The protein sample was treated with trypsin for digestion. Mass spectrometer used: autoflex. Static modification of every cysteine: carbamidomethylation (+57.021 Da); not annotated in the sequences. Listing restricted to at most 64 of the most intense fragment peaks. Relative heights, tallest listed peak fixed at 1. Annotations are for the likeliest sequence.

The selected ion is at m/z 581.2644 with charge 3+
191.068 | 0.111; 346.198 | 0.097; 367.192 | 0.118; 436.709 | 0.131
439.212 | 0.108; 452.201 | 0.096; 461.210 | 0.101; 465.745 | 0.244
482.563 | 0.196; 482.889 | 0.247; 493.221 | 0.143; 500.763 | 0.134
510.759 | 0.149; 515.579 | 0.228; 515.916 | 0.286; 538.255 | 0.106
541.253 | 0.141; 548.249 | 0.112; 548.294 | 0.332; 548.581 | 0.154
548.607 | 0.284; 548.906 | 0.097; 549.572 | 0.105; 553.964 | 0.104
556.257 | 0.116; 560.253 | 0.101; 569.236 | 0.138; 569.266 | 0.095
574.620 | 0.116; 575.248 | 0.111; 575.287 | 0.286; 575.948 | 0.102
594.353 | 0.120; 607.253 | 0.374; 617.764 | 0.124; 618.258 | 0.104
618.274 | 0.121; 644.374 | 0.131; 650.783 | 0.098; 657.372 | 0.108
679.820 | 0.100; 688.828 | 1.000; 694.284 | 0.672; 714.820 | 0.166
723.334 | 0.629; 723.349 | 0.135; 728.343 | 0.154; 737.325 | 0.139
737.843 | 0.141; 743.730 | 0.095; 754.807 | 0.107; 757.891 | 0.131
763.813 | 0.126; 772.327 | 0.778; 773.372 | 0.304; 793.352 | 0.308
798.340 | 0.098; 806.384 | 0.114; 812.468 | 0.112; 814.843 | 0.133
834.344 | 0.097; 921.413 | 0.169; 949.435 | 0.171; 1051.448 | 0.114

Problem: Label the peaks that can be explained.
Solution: 688.828 y12^2+, 772.327 y13^2+, 694.284 y6, 607.253 y5, 793.352 y7, 548.607 parent-H3PO4^3+, 949.435 b8, 921.413 y8, 763.813 y13-NH3^2+, 594.353 b6-H3PO4, 461.210 y8^2+, 679.820 y12-H2O^2+, 798.340 b14^2+, 452.201 y8-H2O^2+

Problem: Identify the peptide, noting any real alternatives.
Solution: VVS[+79.9663]PTKEQVSDTEDK 0.90 / VVSPT[+79.9663]KEQVSDTEDK 0.10
The fragments leave the site open.

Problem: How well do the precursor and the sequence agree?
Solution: The theoretical m/z is 581.2679, which gives an error of -6.0 ppm.

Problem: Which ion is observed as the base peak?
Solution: m/z 688.828 is identified as y12^2+, representing the last 12 residues (PTKEQVSDTEDK), charge 2+.